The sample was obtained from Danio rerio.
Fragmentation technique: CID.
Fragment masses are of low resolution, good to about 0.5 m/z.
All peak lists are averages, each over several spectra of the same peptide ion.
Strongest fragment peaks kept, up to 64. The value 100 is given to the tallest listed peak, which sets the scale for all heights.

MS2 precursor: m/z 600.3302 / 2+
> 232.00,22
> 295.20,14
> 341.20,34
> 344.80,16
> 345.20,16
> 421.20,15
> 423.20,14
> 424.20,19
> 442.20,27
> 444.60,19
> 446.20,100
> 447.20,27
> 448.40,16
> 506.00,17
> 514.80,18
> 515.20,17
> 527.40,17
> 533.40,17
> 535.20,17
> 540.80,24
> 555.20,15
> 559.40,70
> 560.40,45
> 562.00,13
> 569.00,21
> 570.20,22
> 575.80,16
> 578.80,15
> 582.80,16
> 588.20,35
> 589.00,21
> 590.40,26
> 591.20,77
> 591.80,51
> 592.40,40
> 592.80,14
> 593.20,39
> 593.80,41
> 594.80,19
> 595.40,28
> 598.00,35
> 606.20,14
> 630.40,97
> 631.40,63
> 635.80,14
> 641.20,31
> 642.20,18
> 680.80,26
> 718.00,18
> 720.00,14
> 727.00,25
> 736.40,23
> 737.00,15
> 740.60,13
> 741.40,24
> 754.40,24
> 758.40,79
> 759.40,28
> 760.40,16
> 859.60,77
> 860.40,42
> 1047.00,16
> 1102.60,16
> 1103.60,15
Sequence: PGWTQAITIGR (99%)
Modified residues: none
Chemical formula: C54H86N16O15
Theoretical neutral mass: 1198.6459 Da
Matched intensity: 47%
Order not fixed by the main ion series: G2-W3, G10-R11
What each peak is: y2 = 232.00, b3 = 341.20, y3 = 345.20, b4-H2O = 424.20, b4 = 442.20, y4 = 446.20, y4 iso1 = 447.20, y5 = 559.40, b5 = 570.20, p-H2O²⁺ = 591.20, y6 = 630.40, b6 = 641.20, b7-H2O = 736.40, y7-NH3 = 741.40, b7 = 754.40, y7 = 758.40, y7 iso1 = 759.40, y8 = 859.60, y8 iso1 = 860.40, y10 = 1102.60